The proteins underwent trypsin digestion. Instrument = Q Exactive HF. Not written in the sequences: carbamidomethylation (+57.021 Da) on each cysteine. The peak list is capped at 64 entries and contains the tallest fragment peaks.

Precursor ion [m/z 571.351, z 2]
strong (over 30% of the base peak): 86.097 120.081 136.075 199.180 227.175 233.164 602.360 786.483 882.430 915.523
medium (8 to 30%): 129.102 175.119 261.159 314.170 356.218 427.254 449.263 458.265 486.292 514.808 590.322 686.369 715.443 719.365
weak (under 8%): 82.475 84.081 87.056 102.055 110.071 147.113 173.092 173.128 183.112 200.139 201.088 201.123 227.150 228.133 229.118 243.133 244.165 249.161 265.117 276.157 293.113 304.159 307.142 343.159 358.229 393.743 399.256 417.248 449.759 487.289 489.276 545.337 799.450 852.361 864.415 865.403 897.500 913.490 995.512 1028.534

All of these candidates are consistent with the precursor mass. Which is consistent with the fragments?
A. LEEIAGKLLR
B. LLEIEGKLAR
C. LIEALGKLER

C
Per candidate, the matched b and y ions number 3 for A, 8 for B and 15 for C.

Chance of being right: 0.99
Assignments:
175.12,y1
304.16,y2
417.25,y3
545.34,y4
602.36,y5
715.44,y6
358.23,y6++
786.48,y7
393.74,y7++
915.52,y8
458.27,y8++
514.81,y9++
227.18,b2
356.22,b3
427.25,b4
449.26,y8-H2O++
199.18,a2
399.26,a4
173.09,int EA-CO
201.09,int EA
243.13,int IE
314.17,int IEA
84.08,imm(K-NH3)
86.10,imm(L/I)
102.06,imm(E)